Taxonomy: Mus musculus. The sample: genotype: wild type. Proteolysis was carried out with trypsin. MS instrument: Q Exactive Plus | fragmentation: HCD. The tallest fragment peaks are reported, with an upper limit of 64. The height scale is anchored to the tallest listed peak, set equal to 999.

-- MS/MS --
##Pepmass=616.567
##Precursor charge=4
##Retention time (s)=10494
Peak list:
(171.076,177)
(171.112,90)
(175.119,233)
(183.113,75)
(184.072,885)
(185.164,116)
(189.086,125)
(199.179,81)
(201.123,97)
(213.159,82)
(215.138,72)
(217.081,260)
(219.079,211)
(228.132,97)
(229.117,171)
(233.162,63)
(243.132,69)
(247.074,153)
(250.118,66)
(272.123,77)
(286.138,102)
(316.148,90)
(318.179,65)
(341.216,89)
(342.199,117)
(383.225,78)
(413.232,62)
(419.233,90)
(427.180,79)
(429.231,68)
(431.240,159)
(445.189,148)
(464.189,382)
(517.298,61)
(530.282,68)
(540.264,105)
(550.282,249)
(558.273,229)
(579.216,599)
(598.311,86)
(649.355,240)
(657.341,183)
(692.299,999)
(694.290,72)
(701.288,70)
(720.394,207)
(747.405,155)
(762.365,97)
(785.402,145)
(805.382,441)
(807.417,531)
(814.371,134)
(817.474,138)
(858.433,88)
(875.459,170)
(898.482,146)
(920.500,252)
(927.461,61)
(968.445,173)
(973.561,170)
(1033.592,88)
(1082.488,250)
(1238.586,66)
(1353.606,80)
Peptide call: SEVELVQLVIDGVNYLIDC[+57.0215]ER (99%)
Bond coverage: 16 of 20
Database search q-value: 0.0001
Observed mass: 2462.239 Da
Order not fixed by the main ion series: S1-E2, V9-I10, G12-V13, C19-E20
Explained peaks: y5+ at 692.299 | y4+ at 579.216 | y6+ at 805.382 | y3+ at 464.189 | b2+ at 217.081 | y8+ at 1082.488 | y1+ at 175.119 | b5+ at 558.273 | b6+ at 657.341 | y7+ at 968.445 | int EV at 229.117 | b4+ at 445.189 | b8+ at 898.482 | b7+ at 785.402 | a2+ at 189.086 | int VEL at 342.199 | int LV-CO at 185.164 | b5-H2O+ at 540.264 | int IDG at 286.138 | int EV-CO at 201.123 | int VQ at 228.132 | b3+ at 316.148 | int LVQ at 341.216 | int LV at 213.159 | y11+ at 1353.606 | b4-H2O+ at 427.180 | int DGV at 272.123 | int EL-CO at 215.138 | int EL at 243.132 | a5+ at 530.282 | y10+ at 1238.586